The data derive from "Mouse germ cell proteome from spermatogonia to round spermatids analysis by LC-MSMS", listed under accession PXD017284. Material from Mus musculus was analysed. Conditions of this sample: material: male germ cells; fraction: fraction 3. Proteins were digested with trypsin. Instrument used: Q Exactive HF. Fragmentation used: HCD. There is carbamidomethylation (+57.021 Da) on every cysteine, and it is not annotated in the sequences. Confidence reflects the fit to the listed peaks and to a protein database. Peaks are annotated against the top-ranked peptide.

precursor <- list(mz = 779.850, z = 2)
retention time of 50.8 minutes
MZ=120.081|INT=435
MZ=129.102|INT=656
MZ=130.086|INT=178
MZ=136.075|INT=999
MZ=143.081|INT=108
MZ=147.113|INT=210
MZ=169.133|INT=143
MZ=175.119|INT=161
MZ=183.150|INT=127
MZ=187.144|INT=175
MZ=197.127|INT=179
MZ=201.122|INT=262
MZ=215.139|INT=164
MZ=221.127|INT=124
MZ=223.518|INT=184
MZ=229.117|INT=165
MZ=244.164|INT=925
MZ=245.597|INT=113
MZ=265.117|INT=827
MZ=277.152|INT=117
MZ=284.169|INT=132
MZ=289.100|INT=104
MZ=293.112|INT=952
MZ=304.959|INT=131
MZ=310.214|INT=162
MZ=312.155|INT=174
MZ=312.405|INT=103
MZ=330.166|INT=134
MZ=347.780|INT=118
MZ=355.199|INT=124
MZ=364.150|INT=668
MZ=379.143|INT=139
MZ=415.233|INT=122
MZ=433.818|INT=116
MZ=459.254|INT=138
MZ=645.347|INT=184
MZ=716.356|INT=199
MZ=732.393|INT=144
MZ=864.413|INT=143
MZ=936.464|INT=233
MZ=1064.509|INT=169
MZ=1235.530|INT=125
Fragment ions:
147.113 y1
244.164 y2
459.254 y4
936.464 y8
1064.509 y9
293.112 b2
364.150 b3
129.102 y1-H2O
130.086 y1-NH3
355.199 y3-NH3
265.117 a2
379.143 internal CFA
120.081 immonium F
136.075 immonium Y
Top hit: YEAMQCFAVSQPK
Chance of being right: 99%
Elemental formula: C68H103N17O21S2 | Calculated mass: 1557.6956 Da | Bonds covered: 7 of 12 | Organism: Mus musculus | Stretches of unproven order: Y1-E2, C6-V9, S10-Q11